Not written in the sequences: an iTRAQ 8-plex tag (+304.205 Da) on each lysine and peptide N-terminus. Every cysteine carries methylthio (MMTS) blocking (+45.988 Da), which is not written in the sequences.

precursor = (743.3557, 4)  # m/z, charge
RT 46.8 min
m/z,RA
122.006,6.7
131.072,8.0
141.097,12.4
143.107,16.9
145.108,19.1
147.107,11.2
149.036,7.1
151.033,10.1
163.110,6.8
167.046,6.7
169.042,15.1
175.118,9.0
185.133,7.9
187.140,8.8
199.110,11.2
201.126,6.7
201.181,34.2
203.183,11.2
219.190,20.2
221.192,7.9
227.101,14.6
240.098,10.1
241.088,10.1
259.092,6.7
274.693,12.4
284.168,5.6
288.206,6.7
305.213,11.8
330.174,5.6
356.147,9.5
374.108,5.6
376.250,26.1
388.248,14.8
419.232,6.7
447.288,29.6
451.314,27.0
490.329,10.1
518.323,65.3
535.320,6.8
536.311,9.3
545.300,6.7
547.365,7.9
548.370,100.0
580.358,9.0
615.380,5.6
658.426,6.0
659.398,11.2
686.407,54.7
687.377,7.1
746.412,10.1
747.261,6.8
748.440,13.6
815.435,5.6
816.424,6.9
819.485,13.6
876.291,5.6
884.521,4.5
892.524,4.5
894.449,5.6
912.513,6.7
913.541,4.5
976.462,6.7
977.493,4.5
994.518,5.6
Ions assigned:
  548.370 y(2)+
  518.323 b(3)+
  686.407 b(5)+
  447.288 b(2)+
  451.314 y(1)+
  376.250 b(1)+
  227.101 int. PE
  748.440 y(4)+
  819.485 y(5)+
  274.693 y(2)++
  305.213 cleaved tag
  659.398 y(3)-H2O+
  490.329 a(3)+
  356.147 int. PEE
  912.513 b(7)+
  259.092 int. EE
  615.380 b(4)+
Matches:
1. AAAPAPEEEM(+15.99)DECEQALAAEPK (90%)
PTMs: oxidation on M10
Monoisotopic mass: 2969.3918 Da
Share of listed intensity explained: 50%
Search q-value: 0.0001
Source protein: Elongation factor 1-gamma (EEF1G, P26641)
Neutral mass: 2969.394 Da
Order taken from the database: P6-E7, E8-L17, A19-E20

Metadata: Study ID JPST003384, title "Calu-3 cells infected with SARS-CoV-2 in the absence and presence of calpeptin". Organism: Homo sapiens. Proteins were cut into peptides with trypsin. Source instrument: TripleTOF 5600.